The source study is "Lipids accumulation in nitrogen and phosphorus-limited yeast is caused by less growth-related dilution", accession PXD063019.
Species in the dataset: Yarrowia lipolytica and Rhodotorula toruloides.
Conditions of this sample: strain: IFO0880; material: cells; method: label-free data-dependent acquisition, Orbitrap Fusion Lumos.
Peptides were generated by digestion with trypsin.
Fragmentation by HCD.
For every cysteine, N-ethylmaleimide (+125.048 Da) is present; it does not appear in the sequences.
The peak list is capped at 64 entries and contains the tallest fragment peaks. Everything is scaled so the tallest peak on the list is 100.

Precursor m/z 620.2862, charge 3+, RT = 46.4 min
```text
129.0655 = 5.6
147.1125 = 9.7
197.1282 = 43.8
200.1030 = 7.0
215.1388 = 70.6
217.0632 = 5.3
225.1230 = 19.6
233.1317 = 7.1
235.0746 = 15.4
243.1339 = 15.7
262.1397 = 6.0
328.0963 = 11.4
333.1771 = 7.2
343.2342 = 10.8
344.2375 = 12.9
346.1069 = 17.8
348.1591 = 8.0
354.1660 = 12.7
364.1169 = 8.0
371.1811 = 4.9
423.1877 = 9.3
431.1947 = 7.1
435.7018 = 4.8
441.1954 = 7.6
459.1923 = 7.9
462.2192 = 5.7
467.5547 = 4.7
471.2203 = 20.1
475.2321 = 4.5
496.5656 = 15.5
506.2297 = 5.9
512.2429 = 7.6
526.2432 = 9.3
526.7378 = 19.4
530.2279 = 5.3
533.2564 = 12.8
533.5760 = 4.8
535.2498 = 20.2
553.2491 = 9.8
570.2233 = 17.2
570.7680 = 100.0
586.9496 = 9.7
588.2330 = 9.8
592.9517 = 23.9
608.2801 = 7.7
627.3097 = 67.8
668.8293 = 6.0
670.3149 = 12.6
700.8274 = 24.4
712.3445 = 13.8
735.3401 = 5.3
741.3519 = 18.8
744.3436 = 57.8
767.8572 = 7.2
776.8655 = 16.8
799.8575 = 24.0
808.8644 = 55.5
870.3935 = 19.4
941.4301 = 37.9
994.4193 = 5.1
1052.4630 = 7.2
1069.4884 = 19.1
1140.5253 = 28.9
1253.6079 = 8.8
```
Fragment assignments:
147.1125  y1
262.1397  y2
333.1771  y3
462.2192  y4
533.2564  y5
670.3149  y6
741.3519  y7
371.1811  y7++
870.3935  y8
435.7018  y8++
941.4301  y9
471.2203  y9++
1069.4884  y10
535.2498  y10++
1140.5253  y11
570.7680  y11++
1253.6079  y12
627.3097  y12++
700.8274  y13++
744.3436  y14++
496.5656  y14+++
808.8644  y15++
243.1339  b2
1052.4630  y10-NH3
526.2432  y10-H2O++
526.7378  y10-NH3++
668.8293  y13-CH4SO++
712.3445  y14-CH4SO++
735.3401  y14-H2O++
776.8655  y15-CH4SO++
799.8575  y15-H2O++
225.1230  b2-H2O
354.1660  b3-H2O
441.1954  b4-H2O
588.2330  b5-H2O
215.1388  a2
200.1030  internal AQ
217.0632  internal SM(ox)-H2O
235.0746  internal SM(ox)
346.1069  internal ESM(ox)-H2O
348.1591  internal SM(ox)I
364.1169  internal ESM(ox)
Suggested sequence: EIESM(ox)IAQAEAHAEADK
Confidence: almost certain
PTMs: oxidation on M5 | Molecular formula: C76H123N21O31S | Calculated monoisotopic mass: 1857.8415 Da | Cleavages seen: 15 of 16